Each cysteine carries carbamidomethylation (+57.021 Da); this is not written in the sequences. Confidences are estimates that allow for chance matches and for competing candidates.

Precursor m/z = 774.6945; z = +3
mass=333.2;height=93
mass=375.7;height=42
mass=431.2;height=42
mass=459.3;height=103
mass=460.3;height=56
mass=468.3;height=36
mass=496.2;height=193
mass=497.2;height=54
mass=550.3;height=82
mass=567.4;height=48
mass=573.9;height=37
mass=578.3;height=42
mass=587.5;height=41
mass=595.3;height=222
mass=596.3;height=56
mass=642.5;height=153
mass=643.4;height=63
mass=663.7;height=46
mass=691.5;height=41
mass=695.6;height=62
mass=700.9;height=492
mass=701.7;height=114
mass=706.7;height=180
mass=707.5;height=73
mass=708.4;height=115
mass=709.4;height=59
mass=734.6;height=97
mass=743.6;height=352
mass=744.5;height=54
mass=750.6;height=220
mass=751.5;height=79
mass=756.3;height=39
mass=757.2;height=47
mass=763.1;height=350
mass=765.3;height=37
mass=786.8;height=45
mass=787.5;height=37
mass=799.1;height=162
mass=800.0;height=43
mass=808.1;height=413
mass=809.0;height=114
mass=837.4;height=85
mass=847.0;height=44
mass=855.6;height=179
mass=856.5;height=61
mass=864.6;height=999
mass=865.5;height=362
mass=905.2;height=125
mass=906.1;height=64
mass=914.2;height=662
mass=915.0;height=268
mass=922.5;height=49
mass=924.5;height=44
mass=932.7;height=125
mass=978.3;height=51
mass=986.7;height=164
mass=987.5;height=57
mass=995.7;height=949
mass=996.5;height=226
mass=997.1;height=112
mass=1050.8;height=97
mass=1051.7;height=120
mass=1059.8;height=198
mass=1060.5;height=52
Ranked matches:
1. GFQYVLESDHHSGDYKHFR, 99%
Modifications: none | Chemical formula: C105H144N30O31 | Error: +0.1 ppm | Intensity explained: 75% | Bonds covered: 14 of 18 | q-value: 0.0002 | Protein: Beta-crystallin A4 (Cryba4, P56374) | Measured neutral mass: 2321.062 Da
Peak assignments:
y3	459.3
y4	587.5
y5	750.6
y6	865.5
y7	922.5
y9++	573.9
y10++	642.5
y12++	743.6
y13++	808.1
y14++	864.6
y15++	914.2
y16++	995.7
y17++	1059.8
y17+++	706.7
b3	333.2
b4	496.2
b5	595.3
b6	708.4
b7	837.4
b8	924.5
b12++	700.9
b14++	786.8
b16++	932.7
y12-H2O++	734.6
y13-H2O++	799.1
y14-H2O++	855.6
y15-H2O++	905.2
y16-H2O++	986.7
y17-H2O++	1050.8
b5-NH3	578.3
a4	468.3
a5	567.4
b4 13C	497.2
b5 13C	596.3
b6 13C	709.4
y5 13C	751.5

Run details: The sample derives from Rattus norvegicus. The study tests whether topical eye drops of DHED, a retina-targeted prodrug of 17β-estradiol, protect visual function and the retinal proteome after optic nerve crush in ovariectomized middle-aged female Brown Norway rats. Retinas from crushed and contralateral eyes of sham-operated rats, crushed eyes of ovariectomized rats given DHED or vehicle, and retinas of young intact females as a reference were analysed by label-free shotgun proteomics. Conditions of this sample: strain: Brown Norway; material: retina. Peptides were generated by digestion with trypsin. Which instrument? LTQ Orbitrap Velos. Low-resolution MS/MS; allow 0.5 m/z on fragment masses.